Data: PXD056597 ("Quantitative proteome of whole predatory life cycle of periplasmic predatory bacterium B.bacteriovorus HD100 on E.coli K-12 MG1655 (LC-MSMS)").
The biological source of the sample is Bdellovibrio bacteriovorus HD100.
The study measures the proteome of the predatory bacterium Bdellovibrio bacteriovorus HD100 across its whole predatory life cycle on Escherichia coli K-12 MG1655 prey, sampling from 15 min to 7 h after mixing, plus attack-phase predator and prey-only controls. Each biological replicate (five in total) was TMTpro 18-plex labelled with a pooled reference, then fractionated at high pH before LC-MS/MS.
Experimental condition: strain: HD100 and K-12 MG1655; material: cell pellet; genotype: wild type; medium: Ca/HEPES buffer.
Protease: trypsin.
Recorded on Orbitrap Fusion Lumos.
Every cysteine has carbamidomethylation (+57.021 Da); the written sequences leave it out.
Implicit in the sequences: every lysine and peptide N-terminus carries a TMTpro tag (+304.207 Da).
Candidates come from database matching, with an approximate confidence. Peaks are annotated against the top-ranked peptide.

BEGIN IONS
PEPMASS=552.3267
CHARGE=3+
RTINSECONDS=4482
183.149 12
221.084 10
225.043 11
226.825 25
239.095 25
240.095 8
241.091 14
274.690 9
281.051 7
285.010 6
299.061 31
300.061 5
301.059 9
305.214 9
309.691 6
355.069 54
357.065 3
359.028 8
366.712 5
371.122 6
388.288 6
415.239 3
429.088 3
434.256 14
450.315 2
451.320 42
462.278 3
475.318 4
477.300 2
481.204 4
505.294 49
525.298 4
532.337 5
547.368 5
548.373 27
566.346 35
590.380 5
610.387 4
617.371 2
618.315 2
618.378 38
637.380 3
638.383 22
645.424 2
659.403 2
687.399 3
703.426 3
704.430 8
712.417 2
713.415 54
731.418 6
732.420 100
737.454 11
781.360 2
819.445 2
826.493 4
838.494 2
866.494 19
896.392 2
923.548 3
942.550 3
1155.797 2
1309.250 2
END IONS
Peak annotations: 732.420 = b4, 713.415 = y3, 505.294 = b2, 451.320 = y1, 618.378 = b3, 566.346 = y2, 434.256 = b1, 305.214 = whole tag, 704.430 = a4, 590.380 = a3, 826.493 = y4, 923.548 = y5, 462.278 = y5 2+, 942.550 = b6, 477.300 = a2
Top hit: EAINPLFDK
Certainty: 99%
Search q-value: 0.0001
Source protein: Putative chemotaxis protein CheX (cheX, Q6MM24)
Protein positions: 7-15
Measured neutral mass: 1653.958 Da